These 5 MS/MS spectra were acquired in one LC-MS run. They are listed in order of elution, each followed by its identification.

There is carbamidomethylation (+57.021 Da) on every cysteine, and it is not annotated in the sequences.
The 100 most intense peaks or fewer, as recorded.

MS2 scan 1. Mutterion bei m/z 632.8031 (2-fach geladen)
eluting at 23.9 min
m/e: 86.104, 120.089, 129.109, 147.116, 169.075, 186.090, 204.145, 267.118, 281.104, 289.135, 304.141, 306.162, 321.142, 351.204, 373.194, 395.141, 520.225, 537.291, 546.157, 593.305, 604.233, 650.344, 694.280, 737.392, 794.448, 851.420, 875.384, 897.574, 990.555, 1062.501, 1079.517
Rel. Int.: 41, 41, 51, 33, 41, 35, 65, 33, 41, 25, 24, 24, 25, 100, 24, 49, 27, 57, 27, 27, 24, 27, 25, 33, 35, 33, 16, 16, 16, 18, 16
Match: ANNNGGSIWFGK (confidence 0.99)
Elemental formula: C56H81N17O17
Theoretical neutral mass: 1263.5996 Da
Assignments: 147.116 y1, 351.204 y3, 537.291 y4, 650.344 y5, 737.392 y6, 794.448 y7, 851.420 y8, 1079.517 y10, 186.090 b2, 1062.501 y10-17

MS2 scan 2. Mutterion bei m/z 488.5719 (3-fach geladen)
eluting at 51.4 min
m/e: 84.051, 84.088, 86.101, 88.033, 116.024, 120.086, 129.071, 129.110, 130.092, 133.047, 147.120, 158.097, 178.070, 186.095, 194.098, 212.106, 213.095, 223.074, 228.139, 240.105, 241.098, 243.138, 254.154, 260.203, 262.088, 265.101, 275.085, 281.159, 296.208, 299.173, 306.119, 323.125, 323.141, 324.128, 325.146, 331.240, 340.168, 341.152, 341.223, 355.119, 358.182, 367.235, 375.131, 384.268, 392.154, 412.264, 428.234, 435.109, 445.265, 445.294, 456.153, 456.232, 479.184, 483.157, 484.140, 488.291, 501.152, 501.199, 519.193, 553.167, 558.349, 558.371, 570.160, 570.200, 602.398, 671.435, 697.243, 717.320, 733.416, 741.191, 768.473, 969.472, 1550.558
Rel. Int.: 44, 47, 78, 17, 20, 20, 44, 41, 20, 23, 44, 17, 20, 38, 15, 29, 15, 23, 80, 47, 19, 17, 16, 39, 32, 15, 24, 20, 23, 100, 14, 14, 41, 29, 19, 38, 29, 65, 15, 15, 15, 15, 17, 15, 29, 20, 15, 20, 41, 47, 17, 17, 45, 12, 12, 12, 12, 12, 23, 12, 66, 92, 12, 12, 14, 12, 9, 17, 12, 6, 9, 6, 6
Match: EQTCCNIINALK (confidence 0.99)
Elemental formula: C59H102N18O21S2
Theoretical neutral mass: 1462.6908 Da
Assignments: 147.120 y1, 260.203 y2, 331.240 y3, 445.265 y4, 558.371 y5, 671.435 y6, 519.193 b4, 130.092 y1-17, 768.473 y7-17, 240.105 b2-18, 341.152 b3-18, 501.199 b4-18, 133.047 C(cam) immonium

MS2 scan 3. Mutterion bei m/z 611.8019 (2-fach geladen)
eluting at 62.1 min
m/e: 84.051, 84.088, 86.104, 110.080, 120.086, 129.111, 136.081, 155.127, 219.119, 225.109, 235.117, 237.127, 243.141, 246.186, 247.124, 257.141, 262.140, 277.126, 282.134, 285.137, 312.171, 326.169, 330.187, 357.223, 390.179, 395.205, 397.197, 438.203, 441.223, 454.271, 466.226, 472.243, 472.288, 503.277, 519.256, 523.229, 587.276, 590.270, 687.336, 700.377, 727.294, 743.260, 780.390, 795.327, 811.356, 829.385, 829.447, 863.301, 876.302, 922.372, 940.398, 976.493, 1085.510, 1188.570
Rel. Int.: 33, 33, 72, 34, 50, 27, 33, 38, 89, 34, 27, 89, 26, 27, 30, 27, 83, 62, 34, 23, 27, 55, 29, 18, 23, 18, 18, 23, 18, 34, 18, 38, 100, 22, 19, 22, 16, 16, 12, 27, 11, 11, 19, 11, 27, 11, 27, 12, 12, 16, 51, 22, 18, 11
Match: M(+15.99)VFEIDPIDK (confidence 0.99)
Elemental formula: C55H87N11O18S
Theoretical neutral mass: 1221.5951 Da
Assignments: 262.140 y2, 472.288 y4, 700.377 y6, 829.447 y7, 976.493 y8, 523.229 b4, 357.223 y3-18, 454.271 y4-18, 330.187 b3-64, 687.336 b6-64, 219.119 a2, 326.169 int. IDP

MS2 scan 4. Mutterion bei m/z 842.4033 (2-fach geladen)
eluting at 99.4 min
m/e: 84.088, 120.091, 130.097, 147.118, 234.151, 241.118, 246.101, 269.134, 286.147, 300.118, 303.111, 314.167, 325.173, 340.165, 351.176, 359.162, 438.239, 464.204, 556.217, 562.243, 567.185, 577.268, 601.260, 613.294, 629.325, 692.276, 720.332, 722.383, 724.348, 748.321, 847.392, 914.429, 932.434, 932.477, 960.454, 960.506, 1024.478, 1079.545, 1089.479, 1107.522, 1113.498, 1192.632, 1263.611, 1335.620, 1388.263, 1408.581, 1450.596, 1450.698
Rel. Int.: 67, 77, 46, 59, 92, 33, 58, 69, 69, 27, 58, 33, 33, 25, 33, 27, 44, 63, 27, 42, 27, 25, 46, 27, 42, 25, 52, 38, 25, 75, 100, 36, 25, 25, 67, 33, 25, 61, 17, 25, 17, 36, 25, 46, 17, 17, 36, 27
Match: ERFEGEVLFLDDSK (confidence 0.99)
Elemental formula: C75H114N18O26
Theoretical neutral mass: 1682.8152 Da
Assignments: 147.118 y1, 234.151 y2, 464.204 y4, 577.268 y5, 724.348 y6, 286.147 b2, 562.243 b4, 748.321 b6, 847.392 b7, 960.454 b8, 1107.522 b9, 1335.620 b11, 1450.698 b12, 269.134 b2-17, 601.260 b5-18, 720.332 a6, 932.477 a8, 1079.545 a9

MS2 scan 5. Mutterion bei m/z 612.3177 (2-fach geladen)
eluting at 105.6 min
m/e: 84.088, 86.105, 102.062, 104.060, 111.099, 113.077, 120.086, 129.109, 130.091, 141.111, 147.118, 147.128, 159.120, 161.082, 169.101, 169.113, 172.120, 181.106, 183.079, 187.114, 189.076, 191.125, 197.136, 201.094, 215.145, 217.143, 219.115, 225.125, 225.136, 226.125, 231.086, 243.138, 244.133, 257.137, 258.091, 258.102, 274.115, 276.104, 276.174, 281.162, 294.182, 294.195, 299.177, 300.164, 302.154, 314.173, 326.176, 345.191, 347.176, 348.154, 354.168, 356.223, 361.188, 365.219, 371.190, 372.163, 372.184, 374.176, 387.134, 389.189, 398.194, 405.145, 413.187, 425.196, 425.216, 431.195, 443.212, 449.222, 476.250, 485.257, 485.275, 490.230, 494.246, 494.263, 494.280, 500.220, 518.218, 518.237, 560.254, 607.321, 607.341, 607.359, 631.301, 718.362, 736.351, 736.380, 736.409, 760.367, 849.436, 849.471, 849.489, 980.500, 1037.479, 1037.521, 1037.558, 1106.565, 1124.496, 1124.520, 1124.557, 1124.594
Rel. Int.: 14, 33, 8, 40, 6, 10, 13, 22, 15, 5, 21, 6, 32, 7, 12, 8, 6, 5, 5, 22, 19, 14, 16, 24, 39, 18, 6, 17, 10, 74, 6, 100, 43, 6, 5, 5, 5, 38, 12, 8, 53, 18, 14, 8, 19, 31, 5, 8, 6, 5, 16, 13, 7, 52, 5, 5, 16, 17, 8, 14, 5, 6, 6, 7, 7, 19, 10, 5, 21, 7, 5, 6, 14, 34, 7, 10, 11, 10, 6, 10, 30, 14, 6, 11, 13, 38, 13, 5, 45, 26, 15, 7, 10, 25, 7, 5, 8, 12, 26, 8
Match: VSGMLEIEAFK (confidence 0.99)
Elemental formula: C55H90N12O17S
Theoretical neutral mass: 1222.6268 Da
Assignments: 147.118 y1, 294.182 y2, 365.219 y3, 494.263 y4, 607.341 y5, 736.380 y6, 849.471 y7, 980.500 y8, 1037.521 y9, 1124.557 y10, 187.114 b2, 244.133 b3, 130.091 y1-17, 276.174 y2-18, 476.250 y4-18, 718.362 y6-18, 1106.565 y10-18, 169.101 b2-18, 226.125 b3-18, 258.091 int. SGM-18, 276.104 int. SGM, 302.154 int. GML, 314.173 int. IEA, 348.154 int. EAF, 356.223 int. LEI, 374.176 int. MLE, 389.189 int. SGML, 431.195 int. GMLE, 443.212 int. EIEA, 485.257 int. LEIE

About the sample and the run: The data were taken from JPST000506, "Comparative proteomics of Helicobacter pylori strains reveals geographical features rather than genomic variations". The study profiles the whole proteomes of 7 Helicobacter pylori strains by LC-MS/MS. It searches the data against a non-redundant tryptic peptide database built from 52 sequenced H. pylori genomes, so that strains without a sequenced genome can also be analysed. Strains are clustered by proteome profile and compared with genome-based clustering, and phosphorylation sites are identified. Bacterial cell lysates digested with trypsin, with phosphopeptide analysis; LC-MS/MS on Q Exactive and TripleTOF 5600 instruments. Conditions of this sample: organism: Helicobacter pylori. Digestion enzyme: trypsin.